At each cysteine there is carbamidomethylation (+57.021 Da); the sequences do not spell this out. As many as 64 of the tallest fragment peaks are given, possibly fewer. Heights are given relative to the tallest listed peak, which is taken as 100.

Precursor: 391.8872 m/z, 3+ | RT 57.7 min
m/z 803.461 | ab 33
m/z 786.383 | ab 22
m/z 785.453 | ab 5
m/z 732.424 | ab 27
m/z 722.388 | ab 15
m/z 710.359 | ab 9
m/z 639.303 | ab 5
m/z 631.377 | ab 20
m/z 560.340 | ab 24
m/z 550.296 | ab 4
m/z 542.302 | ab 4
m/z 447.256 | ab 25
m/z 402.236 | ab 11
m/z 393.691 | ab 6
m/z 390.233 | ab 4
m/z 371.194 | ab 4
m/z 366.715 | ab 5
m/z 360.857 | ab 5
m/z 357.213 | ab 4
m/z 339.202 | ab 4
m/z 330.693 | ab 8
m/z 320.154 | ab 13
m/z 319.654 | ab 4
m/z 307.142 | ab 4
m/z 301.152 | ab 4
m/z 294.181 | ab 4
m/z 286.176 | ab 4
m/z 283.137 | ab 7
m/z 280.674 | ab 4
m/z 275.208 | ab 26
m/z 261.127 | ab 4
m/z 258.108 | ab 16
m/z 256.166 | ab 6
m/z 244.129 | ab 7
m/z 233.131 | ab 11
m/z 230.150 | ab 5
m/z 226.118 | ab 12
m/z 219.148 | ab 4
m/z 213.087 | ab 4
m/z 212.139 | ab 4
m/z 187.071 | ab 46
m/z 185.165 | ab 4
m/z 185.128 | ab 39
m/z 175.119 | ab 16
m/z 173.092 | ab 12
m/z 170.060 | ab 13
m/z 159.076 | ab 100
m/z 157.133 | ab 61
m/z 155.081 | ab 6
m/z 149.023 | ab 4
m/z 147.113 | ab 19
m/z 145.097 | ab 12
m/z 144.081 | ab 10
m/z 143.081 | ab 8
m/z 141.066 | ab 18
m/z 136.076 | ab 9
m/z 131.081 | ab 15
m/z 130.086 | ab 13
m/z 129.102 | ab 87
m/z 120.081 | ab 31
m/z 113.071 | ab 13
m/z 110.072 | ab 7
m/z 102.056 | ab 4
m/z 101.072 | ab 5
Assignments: 159.076 (a2) | 129.102 (y1-H2O) | 157.133 (int AL-CO) | 187.071 (b2) | 185.128 (int AL) | 803.461 (y8) | 732.424 (y7) | 275.208 (y2) | 447.256 (y4) | 560.340 (y5) | 631.377 (y6) | 147.113 (y1) | 258.108 (b3) | 130.086 (y1-NH3) | 173.092 (int AT) | 145.097 (int AT-CO) | 402.236 (y8++) | 143.081 (int AA) | 244.129 (int DK) | 155.081 (int AT-H2O) | 256.166 (int AAL) | 785.453 (y8-H2O) | 366.715 (y7++) | 301.152 (int GDK) | 280.674 (y5++) | 371.194 (b4) | 286.176 (int LAT) | 390.233 (y3) | 357.213 (int ALAT)
Sequence: DAALATALGDKK - 99%
Chemical formula: C50H88N14O18; Error: -0.3 ppm; Intensity explained: 67%; Bond coverage: 10 of 11; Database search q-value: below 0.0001; Taxon: Mus musculus; Observed mass: 1172.640 Da; Order taken from the database: D1-A2

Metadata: Sample source (organism): Mus musculus. The proteins had been digested by trypsin.